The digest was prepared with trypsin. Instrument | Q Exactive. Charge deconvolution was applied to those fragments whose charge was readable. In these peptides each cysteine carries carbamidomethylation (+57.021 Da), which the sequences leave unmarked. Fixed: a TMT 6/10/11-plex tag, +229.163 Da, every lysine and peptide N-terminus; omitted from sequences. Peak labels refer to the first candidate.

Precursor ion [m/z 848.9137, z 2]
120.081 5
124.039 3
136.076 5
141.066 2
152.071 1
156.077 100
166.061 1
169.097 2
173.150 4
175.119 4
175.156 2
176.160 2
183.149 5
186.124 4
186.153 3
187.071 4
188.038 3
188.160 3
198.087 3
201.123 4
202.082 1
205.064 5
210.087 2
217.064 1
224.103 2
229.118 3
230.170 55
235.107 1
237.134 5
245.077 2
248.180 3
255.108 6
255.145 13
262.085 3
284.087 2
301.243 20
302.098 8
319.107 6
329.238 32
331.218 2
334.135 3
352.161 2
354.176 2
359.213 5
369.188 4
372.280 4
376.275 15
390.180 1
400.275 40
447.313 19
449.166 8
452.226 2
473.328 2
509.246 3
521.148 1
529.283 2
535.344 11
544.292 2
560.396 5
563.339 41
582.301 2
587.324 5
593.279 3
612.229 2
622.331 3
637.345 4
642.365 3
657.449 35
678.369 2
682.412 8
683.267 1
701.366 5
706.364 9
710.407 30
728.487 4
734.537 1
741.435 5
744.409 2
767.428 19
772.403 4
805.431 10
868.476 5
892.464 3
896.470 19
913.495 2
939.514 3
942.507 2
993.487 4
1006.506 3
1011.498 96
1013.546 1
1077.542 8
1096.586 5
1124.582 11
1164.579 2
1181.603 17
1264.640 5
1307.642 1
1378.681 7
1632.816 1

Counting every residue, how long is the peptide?
The peptide has 13 residues.

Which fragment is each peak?
* 156.077 = y1
* 255.145 = y2
* 369.188 = y3
* 329.238 = b1
* 400.275 = b2
* 563.339 = b3
* 710.407 = b4
* 767.428 = b5
* 896.470 = b6
* 1011.498 = b7
* 1124.582 = b8
* 1181.603 = b9
* 237.134 = y2-H2O
* 352.161 = y3-NH3
* 452.226 = y4-CH4SO
* 509.246 = y5-CH4SO
* 622.331 = y6-CH4SO
* 993.487 = b7-H2O
* 1264.640 = b10-CH4SO
* 1378.681 = b11-CH4SO
* 301.243 = a1
* 372.280 = a2
* 535.344 = a3
* 682.412 = a4
* 868.476 = a6
* 1096.586 = a8
* 187.071 = internal-GE
* 201.123 = internal-DI-CO
* 205.064 = internal-GM(ox)
* 229.118 = internal-DI
* 235.107 = internal-AY
* 245.077 = internal-ED
* 262.085 = internal-M(ox)N
* 284.087 = internal-GED-H2O
* 302.098 = internal-GED
* 319.107 = internal-GM(ox)N
* 449.166 = internal-FGED
* 120.081 = imm. F
* 136.076 = imm. Y
* 230.170 = tag ion

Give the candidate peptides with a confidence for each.
VAYFGEDIGM(ox)NVH - 99%